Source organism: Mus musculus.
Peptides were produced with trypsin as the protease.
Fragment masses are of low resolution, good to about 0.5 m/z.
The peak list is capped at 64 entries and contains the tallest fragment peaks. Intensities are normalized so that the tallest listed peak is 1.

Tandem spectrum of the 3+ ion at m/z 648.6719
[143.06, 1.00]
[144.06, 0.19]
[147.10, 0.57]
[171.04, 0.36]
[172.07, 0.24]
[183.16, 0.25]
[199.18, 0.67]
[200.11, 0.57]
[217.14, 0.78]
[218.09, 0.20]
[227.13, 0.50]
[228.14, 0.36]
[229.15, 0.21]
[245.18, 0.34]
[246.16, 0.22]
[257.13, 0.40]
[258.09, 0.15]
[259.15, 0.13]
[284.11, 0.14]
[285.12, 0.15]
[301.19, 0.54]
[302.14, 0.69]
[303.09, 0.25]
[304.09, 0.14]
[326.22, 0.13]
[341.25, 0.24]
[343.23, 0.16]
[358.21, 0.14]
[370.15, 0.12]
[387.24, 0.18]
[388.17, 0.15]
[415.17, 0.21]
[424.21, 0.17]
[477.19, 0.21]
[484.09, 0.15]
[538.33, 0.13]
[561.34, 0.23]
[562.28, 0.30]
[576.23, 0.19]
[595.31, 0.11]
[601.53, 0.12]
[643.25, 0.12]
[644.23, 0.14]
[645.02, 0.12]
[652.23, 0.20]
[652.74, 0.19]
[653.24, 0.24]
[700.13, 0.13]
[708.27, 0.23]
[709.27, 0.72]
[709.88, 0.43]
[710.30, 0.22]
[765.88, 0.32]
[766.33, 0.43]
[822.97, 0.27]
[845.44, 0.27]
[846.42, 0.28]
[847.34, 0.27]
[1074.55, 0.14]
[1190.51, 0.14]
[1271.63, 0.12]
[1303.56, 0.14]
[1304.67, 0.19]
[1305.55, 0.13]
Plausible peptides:
- GLMLLLNDTQHFSNNVK, probability 99%
Molecular formula: C85H138N24O26S
Theoretical neutral mass: 1942.9935 Da
Bond coverage: 11 of 16
Species: Mus musculus
Measured neutral mass: 1942.994 Da
Order not fixed by the main ion series: G1-L2, T9-Q10, S13-V16
Fragment annotation: {"143.06": "a2", "147.10": "y1", "171.04": "b2", "284.11": "b3-H2O", "302.14": "b3", "343.23": "y3-NH3", "387.24": "a4", "415.17": "b4", "561.34": "y5", "595.31": "y10^2", "652.23": "y11^2", "708.27": "y6", "709.27": "y12^2", "765.88": "y13^2", "845.44": "y7", "1074.55": "y9", "1303.56": "y11"}